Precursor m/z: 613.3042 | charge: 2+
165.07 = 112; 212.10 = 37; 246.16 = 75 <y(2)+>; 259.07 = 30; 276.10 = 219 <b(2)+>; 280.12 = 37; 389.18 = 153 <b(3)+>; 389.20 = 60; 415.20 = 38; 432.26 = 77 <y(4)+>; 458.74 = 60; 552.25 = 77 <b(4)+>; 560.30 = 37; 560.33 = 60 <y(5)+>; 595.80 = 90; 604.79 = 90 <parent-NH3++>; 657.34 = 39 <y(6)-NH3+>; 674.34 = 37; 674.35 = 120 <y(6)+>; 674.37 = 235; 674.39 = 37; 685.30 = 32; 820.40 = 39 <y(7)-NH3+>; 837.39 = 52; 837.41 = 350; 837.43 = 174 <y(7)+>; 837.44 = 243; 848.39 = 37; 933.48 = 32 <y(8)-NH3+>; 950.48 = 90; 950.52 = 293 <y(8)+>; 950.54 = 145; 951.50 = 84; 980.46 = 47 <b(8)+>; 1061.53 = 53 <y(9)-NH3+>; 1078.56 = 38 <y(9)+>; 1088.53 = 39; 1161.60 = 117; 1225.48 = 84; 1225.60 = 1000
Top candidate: M[Oxidation]QLYNQSVAR
ID confidence: 0.99
Alternatives: -
Modifications: oxidation on M1
Calculated monoisotopic mass: 1224.5921 Da
Cleavages seen: 7 of 9
Protein match: Rab GDP dissociation inhibitor (D915_001249, A0A4E0RG70)
Residues: 225-234
Organism: Fasciola hepatica

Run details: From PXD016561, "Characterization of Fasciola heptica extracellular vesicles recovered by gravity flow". Sample source (organism): Fasciola hepatica. Sample details: material: extracellular vesicles from excretory-secretory products; time: adult stage, 5 h culture; extract: gravity flow dialysis isolation. Cleaved with trypsin.